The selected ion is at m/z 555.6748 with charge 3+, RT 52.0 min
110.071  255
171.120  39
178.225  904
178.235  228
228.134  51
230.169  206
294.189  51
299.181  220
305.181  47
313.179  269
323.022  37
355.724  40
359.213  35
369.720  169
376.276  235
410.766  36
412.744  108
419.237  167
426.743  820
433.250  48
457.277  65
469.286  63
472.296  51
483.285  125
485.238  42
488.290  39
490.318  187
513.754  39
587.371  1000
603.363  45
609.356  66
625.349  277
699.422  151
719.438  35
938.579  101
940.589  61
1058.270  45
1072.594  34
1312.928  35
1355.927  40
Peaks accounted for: {"H immonium": 110.071, "int(IN)": 228.134, "whole tag": 230.169, "y3^2+": 294.189, "b3^2+": 313.179, "b1": 359.213, "b4^2+": 369.720, "y1": 376.276, "b5^2+": 426.743, "b2": 472.296, "b6^2+": 483.285, "y2": 490.318, "y3": 587.371, "b3": 625.349}
What it could be: {"(+229.16)-ELH(+15.99)INLIPNK(+229.16)": "75%", "anything else": "25%"}
Neutral mass: 1664.003 Da

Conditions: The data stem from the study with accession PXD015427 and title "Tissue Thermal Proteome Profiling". The material is from Rattus norvegicus. Enzyme: trypsin. Spectra were acquired by HCD fragmentation; the instrument was Q Exactive.